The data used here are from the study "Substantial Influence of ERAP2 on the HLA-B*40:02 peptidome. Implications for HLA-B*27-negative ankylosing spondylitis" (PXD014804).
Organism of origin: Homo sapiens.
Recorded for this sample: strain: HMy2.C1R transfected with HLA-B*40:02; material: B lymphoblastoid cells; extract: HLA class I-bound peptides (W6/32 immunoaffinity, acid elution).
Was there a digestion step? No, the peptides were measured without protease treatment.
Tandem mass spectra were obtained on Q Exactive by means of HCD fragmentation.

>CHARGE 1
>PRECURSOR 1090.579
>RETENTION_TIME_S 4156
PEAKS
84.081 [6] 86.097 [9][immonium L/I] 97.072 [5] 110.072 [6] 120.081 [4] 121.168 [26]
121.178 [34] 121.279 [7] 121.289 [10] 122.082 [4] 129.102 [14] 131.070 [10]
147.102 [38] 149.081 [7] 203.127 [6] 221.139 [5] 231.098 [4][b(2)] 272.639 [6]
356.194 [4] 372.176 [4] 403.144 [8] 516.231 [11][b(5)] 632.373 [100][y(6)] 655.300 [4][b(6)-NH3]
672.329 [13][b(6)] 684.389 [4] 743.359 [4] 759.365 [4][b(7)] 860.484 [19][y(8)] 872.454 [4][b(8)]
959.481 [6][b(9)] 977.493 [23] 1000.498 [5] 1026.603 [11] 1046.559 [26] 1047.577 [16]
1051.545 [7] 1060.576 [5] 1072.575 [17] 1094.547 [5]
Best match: TEIDGRSISL
P(correct): 99%
PTMs: none | Elemental formula: C45H79N13O18 | Calculated monoisotopic mass: 1089.5666 Da | Backbone bonds with an ion: 7 of 9 | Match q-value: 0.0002 | Source protein: Nucleolin (NCL, P19338) | Position in protein: 452-461 | Protein's organism: Homo sapiens | Precursor neutral mass: 1089.572 Da | Residues whose order the peaks leave open: T1-E2, I3-D4